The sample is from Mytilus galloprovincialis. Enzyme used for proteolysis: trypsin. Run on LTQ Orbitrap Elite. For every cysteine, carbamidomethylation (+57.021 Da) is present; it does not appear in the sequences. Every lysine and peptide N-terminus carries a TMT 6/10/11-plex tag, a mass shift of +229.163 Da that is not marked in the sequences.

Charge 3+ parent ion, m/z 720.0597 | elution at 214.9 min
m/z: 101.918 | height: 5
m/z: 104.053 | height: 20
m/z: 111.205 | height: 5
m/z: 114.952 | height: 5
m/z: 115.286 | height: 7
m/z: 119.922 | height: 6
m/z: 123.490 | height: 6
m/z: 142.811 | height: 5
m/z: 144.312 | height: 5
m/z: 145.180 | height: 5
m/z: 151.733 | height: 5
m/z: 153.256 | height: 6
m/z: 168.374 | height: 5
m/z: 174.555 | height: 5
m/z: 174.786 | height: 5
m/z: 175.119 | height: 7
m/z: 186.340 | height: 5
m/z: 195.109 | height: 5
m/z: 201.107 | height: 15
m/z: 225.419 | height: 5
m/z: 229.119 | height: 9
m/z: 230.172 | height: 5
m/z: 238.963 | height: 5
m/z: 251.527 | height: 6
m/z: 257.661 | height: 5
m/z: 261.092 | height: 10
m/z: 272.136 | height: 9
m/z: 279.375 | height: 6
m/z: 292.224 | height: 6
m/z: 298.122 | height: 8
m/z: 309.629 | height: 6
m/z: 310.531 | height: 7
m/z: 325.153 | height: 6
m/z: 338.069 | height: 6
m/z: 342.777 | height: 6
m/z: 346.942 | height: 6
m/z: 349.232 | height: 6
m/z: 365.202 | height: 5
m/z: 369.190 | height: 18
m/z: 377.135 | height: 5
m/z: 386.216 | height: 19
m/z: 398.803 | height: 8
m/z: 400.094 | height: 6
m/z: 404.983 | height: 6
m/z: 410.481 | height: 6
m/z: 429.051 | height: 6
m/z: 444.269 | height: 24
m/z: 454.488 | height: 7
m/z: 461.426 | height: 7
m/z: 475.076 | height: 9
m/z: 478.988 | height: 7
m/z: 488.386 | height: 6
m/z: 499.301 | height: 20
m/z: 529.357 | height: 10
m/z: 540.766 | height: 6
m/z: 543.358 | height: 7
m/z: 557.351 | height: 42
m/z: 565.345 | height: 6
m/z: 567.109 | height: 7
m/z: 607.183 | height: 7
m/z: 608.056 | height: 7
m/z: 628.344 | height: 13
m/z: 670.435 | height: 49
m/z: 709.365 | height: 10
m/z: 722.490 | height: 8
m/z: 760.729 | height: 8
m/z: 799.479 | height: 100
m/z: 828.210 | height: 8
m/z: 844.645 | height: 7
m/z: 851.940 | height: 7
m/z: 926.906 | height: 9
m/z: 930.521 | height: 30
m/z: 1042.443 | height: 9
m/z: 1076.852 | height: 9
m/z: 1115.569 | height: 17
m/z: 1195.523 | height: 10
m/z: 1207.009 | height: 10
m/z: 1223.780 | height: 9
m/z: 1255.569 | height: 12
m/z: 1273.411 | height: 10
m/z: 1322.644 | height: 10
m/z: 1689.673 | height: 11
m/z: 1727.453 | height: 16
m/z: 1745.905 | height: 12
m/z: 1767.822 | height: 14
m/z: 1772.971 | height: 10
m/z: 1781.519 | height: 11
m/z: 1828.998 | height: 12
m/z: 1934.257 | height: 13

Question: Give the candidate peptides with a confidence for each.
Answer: VDLLEMITDSAIEIPNR [99%]

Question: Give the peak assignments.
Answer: {"y1": 175.119, "y3": 386.216, "y4": 499.301, "y5": 628.344, "y10": 1115.569, "b2": 444.269, "b3": 557.351, "b4": 670.435, "b5": 799.479, "b6": 930.521, "b14": 1772.971, "y2-NH3": 272.136, "y3-NH3": 369.190, "a3": 529.357, "internal-DL": 229.119, "internal-EM": 261.092, "M immonium": 104.053, "intact tag": 230.172}

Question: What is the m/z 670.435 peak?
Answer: The peak at m/z 670.435 is b4: the first 4 residues (VDLL), charge 1+.

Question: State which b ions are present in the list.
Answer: b2, b3, b4, b5, b6 and b14.

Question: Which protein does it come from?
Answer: Phospholipid scramblase (MGAL_10B061558, A0A8B6GFD8), residues 48 to 64.

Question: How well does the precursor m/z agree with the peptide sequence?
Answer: The calculated value is m/z 720.0591, and the resulting error is +0.9 ppm.